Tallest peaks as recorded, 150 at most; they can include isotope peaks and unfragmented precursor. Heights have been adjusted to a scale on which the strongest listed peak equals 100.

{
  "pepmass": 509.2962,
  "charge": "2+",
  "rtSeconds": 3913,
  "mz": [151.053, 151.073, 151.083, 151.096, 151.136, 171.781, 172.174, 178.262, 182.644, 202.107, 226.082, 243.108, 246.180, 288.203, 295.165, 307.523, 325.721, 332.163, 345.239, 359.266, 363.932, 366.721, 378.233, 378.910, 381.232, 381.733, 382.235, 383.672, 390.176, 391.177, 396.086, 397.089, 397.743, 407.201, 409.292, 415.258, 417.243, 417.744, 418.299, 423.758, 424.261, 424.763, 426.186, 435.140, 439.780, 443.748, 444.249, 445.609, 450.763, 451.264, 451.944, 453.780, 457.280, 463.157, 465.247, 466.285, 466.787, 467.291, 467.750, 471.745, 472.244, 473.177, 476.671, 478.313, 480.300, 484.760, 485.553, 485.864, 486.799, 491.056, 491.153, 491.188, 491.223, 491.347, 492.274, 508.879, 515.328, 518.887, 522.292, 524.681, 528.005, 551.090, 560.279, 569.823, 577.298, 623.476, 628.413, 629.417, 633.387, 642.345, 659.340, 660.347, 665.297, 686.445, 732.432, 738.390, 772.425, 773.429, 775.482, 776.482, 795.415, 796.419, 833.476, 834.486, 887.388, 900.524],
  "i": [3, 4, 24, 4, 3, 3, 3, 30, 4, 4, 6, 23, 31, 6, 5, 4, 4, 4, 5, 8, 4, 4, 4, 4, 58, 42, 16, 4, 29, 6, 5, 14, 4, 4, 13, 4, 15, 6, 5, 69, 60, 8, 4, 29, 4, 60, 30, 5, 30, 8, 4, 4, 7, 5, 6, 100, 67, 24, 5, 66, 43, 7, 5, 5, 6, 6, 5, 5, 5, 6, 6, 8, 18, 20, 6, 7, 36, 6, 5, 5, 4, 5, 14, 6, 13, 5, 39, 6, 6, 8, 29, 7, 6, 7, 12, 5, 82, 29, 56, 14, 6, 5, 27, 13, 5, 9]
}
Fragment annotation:
* 226.082 = b2-NH3
* 243.108 = b2
* 288.203 = y2
* 390.176 = b3
* 391.177 = b3 M+1
* 443.748 = b8++
* 444.249 = b8++ M+1
* 515.328 = y5
* 560.279 = b5
* 628.413 = y6
* 629.417 = y6 M+1
* 775.482 = y7
* 776.482 = y7 M+1
Best hit: NQFLGGLRI
Reliability: confident, 99%
Alternatives: nothing close
PTMs: none | Formula: C46H76N14O12 | Mass error: +1.1 ppm | Share of listed intensity explained: 20% | Bond coverage: 6 of 8 | Taxon: Homo sapiens | Precursor neutral mass: 1016.578 Da | Residues whose order the peaks leave open: N1-Q2, G6-L7

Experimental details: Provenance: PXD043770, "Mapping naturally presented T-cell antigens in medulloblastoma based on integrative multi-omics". The analysed material came from Homo sapiens. Sample details: material: brain tumor tissue; clinical group: medulloblastoma; extract: HLA class I immunoprecipitation (W6/32). The peptides were measured without protease digestion. The mass spectrometer used was Orbitrap Fusion Lumos, with CID as the fragmentation method.